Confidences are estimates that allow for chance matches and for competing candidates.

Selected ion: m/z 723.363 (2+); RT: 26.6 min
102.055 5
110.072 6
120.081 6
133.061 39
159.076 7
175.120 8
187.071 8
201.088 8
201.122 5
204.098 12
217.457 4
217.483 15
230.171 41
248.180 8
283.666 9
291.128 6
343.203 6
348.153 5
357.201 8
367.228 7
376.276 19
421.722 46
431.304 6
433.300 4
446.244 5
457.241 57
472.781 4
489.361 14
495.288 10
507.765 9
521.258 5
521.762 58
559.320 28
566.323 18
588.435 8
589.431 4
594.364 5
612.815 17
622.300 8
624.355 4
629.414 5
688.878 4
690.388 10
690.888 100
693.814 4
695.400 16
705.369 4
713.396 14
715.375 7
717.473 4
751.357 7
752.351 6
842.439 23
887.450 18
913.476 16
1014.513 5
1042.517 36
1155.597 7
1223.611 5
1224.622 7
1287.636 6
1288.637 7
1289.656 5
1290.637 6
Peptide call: [+229.1629]-HQAFEAELSAN
Confidence: almost certain
Mods: a TMT 6/10/11-plex tag on the N-terminus; Formula: C60[13C]4H97N16[15N]O21; Monoisotopic mass: 1444.7149 Da; Matched intensity: 54%; Bond coverage: 10 of 10; Observed mass: 1444.711 Da; Termini: one end was not made by the enzyme; Residues the ladder does not order: none
Identified fragments:
102.06,imm E
110.07,imm H
120.08,imm F
133.06,y1+
159.08,int(SA)
187.07,y2-NH3+
201.09,int(EA)
201.12,int(LS)
204.10,y2+
230.17,whole tag
291.13,y3+
348.15,int(AFE)
367.23,b1+
421.72,b5++
457.24,b6++
495.29,b2+
521.76,b7++
566.32,b3+
612.82,b9-H2O++
713.40,b4+
842.44,b5+
913.48,b6+
1042.52,b7+
1155.60,b8+
1224.62,b9-H2O+

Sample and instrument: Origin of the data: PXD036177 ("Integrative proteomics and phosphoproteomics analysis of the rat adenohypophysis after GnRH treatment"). Species sampled: Rattus norvegicus. Sample details: material: adenohypophysis; multiplexed conditions: negative control and GnRH (gonadorelin) treated. Digestion protease: trypsin. Spectra from Q Exactive HF, fragmentation method HCD.